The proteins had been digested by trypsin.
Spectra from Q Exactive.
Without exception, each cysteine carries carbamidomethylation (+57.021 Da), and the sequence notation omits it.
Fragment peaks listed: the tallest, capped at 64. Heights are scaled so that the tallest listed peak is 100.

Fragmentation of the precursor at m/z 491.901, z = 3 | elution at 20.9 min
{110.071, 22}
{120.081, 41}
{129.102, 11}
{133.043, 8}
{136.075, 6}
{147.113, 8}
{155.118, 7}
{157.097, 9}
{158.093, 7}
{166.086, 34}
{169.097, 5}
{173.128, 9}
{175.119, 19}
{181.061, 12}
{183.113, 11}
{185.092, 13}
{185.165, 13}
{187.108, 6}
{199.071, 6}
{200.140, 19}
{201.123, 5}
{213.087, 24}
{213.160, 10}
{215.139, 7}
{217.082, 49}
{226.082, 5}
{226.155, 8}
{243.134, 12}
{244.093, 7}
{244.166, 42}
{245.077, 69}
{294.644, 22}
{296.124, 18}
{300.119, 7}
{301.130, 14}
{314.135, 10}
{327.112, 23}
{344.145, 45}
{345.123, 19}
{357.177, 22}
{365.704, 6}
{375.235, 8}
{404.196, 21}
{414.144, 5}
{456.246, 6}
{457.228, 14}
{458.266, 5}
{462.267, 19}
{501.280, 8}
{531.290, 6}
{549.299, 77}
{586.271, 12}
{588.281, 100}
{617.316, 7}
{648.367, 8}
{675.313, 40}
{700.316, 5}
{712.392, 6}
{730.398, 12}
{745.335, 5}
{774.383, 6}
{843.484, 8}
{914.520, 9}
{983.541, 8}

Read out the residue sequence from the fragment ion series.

Converting the precursor at m/z 491.901 (3+) to neutral mass gives 1472.681 Da.

The y series goes from the C-terminus, and its starting value is water plus a proton (19.018):
y1 147.113: +128.095 = K
y2 244.166: +97.053 = P
y3 404.196: +160.030 = C(+57.02)
y5 588.281: +184.085 = maybe P + S; order not shown
y6 675.313: +87.032 = S
y7 774.383: +99.070 = V
MH+ - last y ion: 699.31 = unidentified residues

b series | from N-terminus | start H+ (1.007):
b2 245.077: +244.070 = maybe D + E, or M(+15.99) + P; order not shown
b3 344.145: +99.068 = V
b4 457.228: +113.083 = L/I
b5 586.271: +129.043 = E
b6 700.316: +114.045 = N

The steps fix {244.070}VLENVS{184.085}CPK, where a mass stands for residues that they leave open. Each L may be isoleucine.

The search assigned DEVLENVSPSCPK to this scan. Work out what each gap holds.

DE weighs 244.070, for the gap of 244.070.
PS weighs 184.085, for the gap of 184.085.
Calculated mass 1472.682 Da; observed 1472.681 Da.

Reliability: 99%
Fragment matches: 129.102: y1-18 | 133.043: imm(C(cam)) | 147.113: y1 | 217.082: a2 | 226.155: y2-18 | 244.166: y2 | 245.077: b2 | 294.644: y5(2+) | 327.112: int. PSC-18 | 344.145: b3 | 345.123: int. PSC | 357.177: int. LEN | 404.196: y3 | 456.246: int. VLEN | 457.228: b4 | 586.271: b5 | 588.281: y5 | 675.313: y6 | 700.316: b6 | 774.383: y7